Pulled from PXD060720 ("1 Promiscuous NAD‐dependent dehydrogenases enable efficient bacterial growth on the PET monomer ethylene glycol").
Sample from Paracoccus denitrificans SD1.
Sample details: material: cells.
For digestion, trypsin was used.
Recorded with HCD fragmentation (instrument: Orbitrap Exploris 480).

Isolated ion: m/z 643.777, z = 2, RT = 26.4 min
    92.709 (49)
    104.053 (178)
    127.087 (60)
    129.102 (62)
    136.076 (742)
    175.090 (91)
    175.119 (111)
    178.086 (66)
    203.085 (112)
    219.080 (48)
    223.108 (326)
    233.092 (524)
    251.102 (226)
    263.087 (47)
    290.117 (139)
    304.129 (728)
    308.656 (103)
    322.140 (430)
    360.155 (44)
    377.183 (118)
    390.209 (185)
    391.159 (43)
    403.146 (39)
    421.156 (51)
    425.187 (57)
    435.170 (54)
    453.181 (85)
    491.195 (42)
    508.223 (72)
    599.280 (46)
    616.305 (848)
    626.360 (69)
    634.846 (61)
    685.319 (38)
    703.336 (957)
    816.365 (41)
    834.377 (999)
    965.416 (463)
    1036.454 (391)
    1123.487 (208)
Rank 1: YSAMMSPEGSAR (confidence 99%)
Theoretical neutral mass: 1285.5431 Da | Matched intensity: 91% | Taxon: Paracoccus denitrificans | Measured neutral mass: 1285.539 Da | Order not shown by the fragments: P7-E8, G9-A11
Matched peaks: 104.053 is M immonium; 136.076 is Y immonium; 175.090 is int AM-CO; 175.119 is y1; 203.085 is int AM; 219.080 is int MS; 223.108 is a2; 233.092 is b2-H2O; 251.102 is b2; 263.087 is int MM; 290.117 is int SAM; 304.129 is b3-H2O; 308.656 is y6++; 322.140 is b3; 390.209 is y4; 421.156 is int SAMM; 425.187 is a4; 435.170 is b4-H2O; 453.181 is b4; 599.280 is y6-NH3; 616.305 is y6; 703.336 is y7; 816.365 is y8-H2O; 834.377 is y8; 965.416 is y9; 1036.454 is y10; 1123.487 is y11